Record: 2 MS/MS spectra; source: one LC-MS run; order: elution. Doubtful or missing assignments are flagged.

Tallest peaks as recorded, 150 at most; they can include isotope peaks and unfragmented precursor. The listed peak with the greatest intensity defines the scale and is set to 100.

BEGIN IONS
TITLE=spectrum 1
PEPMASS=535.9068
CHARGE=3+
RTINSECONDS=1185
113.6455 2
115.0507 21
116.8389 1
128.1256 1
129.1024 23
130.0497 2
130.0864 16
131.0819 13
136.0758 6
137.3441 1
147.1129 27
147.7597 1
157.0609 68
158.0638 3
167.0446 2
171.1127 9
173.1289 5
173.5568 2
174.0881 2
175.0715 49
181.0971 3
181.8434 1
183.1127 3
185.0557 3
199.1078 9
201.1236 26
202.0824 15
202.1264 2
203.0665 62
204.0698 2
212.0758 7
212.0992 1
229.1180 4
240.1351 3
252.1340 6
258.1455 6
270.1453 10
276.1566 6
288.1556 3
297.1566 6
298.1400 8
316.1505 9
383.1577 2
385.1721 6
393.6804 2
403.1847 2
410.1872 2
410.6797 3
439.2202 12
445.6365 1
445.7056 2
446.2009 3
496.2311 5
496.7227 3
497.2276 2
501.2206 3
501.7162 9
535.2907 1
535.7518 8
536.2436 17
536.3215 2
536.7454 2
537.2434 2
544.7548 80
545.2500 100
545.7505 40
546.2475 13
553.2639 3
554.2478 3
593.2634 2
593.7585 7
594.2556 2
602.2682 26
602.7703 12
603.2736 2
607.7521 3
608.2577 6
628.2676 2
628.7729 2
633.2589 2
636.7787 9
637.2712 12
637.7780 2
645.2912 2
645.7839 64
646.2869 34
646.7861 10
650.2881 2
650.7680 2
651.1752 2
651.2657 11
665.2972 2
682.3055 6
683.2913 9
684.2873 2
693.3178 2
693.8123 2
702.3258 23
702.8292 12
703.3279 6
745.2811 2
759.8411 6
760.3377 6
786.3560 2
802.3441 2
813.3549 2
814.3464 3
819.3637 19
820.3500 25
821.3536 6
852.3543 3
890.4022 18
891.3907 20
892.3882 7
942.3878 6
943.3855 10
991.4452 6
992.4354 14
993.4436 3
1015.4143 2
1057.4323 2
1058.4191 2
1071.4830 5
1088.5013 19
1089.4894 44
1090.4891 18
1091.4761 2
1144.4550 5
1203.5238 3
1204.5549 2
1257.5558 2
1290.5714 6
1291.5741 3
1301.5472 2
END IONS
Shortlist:
#1 SDISN[Deamidated]PTAHENYEK | 50%
#2 SDISNPTAHEN[Deamidated]YEK | 45%
The fragments leave the site open.
Protein: Alpha-S1-casein (CSN1S1, P47710) | Observed mass: 1604.699 Da
Peak labels, assuming the first: y_1-H2O 129.1024 | y_1-NH3 130.0864 | imm(Y) 136.0758 | y_1 147.1129 | internal PT-CO 171.1127 | internal IS-CO 173.1289 | a_2 175.0715 | internal PT-H2O 181.0971 | internal IS-H2O 183.1127 | b_2-H2O 185.0557 | internal PT 199.1078 | internal IS 201.1236 | internal IS M+1 202.1264 | b_2 203.0665 | b_2 M+1 204.0698 | internal DI 229.1180 | internal PTA-H2O 252.1340 | y_2-H2O 258.1455 | internal PTA 270.1453 | y_2 276.1566 | a_3 288.1556 | b_3-H2O 298.1400 | b_3 316.1505 | b_4-H2O 385.1721 | b_4 403.1847 | y_6++ 410.1872 | y_3 439.2202 | y_7++ 445.7056 | y_8++ 496.2311 | internal PTAHE 536.2436 | internal PTAHE M+1 537.2434 | y_9++ 544.7548 | y_4 553.2639 | y_10-H2O++ 593.2634 | y_10-NH3++ 593.7585 | y_10-NH3++ M+1 594.2556 | y_10++ 602.2682 | y_10++ M+1 602.7703 | y_10++ M+2 603.2736 | y_11-H2O++ 636.7787 | y_11-NH3++ 637.2712 | y_11-NH3++ M+1 637.7780 | y_11++ 645.7839 | y_11++ M+1 646.2869 | y_11++ M+2 646.7861 | internal PTAHEN 650.2881 | y_5 682.3055 | y_12-H2O++ 693.3178 | y_12++ 702.3258 | y_12++ M+1 702.8292 | y_12++ M+2 703.3279 | y_13++ 759.8411 | y_13++ M+1 760.3377 | y_6-NH3 802.3441 | y_6 819.3637 | y_7 890.4022 | y_8 991.4452 | y_9-NH3 1071.4830 | y_9 1088.5013 | y_10 1203.5238 | y_11 1290.5714 | y_11 M+1 1291.5741

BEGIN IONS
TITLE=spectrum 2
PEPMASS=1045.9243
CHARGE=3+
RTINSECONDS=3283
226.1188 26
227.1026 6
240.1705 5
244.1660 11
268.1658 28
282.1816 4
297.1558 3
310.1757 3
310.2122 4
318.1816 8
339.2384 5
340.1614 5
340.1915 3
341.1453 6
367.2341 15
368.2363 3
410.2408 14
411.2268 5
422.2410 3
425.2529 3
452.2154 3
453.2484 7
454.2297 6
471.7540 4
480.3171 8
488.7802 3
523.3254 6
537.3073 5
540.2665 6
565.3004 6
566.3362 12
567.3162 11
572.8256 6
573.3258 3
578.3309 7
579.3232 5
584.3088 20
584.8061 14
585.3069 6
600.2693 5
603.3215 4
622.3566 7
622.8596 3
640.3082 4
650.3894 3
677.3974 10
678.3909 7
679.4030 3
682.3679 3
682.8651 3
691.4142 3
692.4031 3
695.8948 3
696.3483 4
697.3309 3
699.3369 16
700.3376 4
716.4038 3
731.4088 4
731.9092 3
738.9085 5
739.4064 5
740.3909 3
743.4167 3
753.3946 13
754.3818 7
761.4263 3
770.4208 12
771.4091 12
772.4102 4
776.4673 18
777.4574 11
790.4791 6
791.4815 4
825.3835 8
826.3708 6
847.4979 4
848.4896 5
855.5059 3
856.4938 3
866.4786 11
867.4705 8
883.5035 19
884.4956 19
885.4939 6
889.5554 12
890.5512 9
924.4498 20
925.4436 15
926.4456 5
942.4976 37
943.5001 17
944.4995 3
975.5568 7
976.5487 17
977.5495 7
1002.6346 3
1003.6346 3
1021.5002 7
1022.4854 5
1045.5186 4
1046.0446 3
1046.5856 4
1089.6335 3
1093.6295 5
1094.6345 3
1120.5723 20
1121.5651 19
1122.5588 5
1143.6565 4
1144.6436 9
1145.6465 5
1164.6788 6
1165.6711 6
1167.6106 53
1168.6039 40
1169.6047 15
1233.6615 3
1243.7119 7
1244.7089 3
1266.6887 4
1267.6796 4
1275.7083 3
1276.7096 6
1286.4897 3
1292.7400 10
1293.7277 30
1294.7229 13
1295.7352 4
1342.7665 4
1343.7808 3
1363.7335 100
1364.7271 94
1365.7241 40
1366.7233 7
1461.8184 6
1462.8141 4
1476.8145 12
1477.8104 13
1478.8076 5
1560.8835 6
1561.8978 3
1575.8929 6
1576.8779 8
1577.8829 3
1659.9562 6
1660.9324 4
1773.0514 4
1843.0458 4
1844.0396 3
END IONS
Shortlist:
#1 GFLPQN[Deamidated]ILPLAQPAVVLPVPQPEIMEVPK | 65%
#2 GFLPQ[Deamidated]NILPLAQPAVVLPVPQPEIMEVPK | 30%
The fragments leave the site open.
Protein: Beta-casein (CSN2, P05814) | Observed mass: 3134.751 Da
Peak labels, assuming the first: internal PQ 226.1188 | internal PE 227.1026 | y_2 244.1660 | internal PAV 268.1658 | internal PLA 282.1816 | internal AQP 297.1558 | internal VLP 310.2122 | b_3 318.1816 | internal PQN[Deamidated] 341.1453 | internal PAVV 367.2341 | internal PAVV M+1 368.2363 | internal PLAQ 410.2408 | internal PVPQ 422.2410 | internal PQPE 452.2154 | internal LPQN[Deamidated] 454.2297 | y_8++ 471.7540 | internal PAVVL 480.3171 | internal PQPEI 565.3004 | internal PQN[Deamidated]IL 567.3162 | internal PLAQPA 578.3309 | y_10++ 584.3088 | y_10++ M+1 584.8061 | y_10++ M+2 585.3069 | internal PEIME 600.2693 | y_5 603.3215 | b_6-H2O 640.3082 | y_12++ 682.3679 | y_12++ M+1 682.8651 | internal PEIMEV 699.3369 | internal PEIMEV M+1 700.3376 | y_6 716.4038 | y_13++ 738.9085 | y_13++ M+1 739.4064 | a_7 743.4167 | b_7-H2O 753.3946 | b_7-NH3 754.3818 | b_7 771.4091 | b_7 M+1 772.4102 | a_8 856.4938 | b_8-H2O 866.4786 | b_8-NH3 867.4705 | b_8 884.4956 | b_8 M+1 885.4939 | y_8 942.4976 | y_8 M+1 943.5001 | y_8 M+2 944.4995 | b_11 1165.6711 | y_10 1167.6106 | y_10 M+1 1168.6039 | y_10 M+2 1169.6047 | y_11 1266.6887 | b_12-H2O 1275.7083 | b_12-NH3 1276.7096 | b_12 1293.7277 | b_12 M+1 1294.7229 | b_12 M+2 1295.7352 | y_12 1363.7335 | y_12 M+1 1364.7271 | y_12 M+2 1365.7241 | y_12 M+3 1366.7233 | b_14 1461.8184 | b_14 M+1 1462.8141 | y_13 1476.8145 | y_13 M+1 1477.8104 | y_13 M+2 1478.8076 | b_15 1560.8835 | b_15 M+1 1561.8978 | y_14 1575.8929 | b_16 1659.9562 | b_17 1773.0514 | y_17 1843.0458 | y_17 M+1 1844.0396

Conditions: The sample derives from Homo sapiens. The study asks whether peptides from dietary cow's milk proteins pass into human breast milk. Breast milk from mothers drinking a cup of bovine milk daily was compared, in blinded assays, with milk from mothers on a strict dairy-free diet, using LC-MS/MS peptide identification alongside Western blot and ELISA. Sample details: material: breast milk. Fragmentation mode: HCD.